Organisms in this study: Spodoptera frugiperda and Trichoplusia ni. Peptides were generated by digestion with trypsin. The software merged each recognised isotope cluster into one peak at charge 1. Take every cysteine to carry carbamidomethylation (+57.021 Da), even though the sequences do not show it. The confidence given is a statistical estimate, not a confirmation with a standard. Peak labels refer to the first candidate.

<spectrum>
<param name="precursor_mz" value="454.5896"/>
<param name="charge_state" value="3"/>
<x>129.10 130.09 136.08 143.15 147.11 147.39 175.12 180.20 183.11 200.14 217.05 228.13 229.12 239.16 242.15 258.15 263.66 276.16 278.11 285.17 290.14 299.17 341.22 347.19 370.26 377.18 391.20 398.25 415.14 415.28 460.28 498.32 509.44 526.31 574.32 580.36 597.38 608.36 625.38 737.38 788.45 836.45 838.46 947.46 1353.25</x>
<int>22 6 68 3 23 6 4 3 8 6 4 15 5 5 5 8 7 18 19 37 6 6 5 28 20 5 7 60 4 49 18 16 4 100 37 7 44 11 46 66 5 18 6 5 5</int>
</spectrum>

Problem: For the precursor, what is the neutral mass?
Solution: 1360.747 Da; that is (m/z − 1.00728) times 3.

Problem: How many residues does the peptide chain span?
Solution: A total of 11 residues.

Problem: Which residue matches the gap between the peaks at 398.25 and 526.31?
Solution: Spacing 128.06 -> glutamine (Q), residue mass 128.06.

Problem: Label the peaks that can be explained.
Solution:
147.11 → y1 +K
276.16 → y2 +E
347.19 → y3 +A
460.28 → y4 +L
574.32 → y5 +N
737.38 → y6 +Y
836.45 → y7 +V
285.17 → b2 +RQ
398.25 → b3 +L
526.31 → b4 +Q
263.66 → b4^2
625.38 → b5 +V
788.45 → b6 +Y
129.10 → y1-18
130.09 → y1-17
258.15 → y2-18
608.36 → b5-17
370.26 → a3
597.38 → a5
200.14 → int. QV-28
228.13 → int. QV
242.15 → int. QL
278.11 → int. YN
299.17 → int. NLA
341.22 → int. LQV
377.18 → int. VYN
391.20 → int. QVY
136.08 → Imm-Y

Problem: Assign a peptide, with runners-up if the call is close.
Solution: RQLQVYNLAEK
Conf.: very strong
Competing matches: none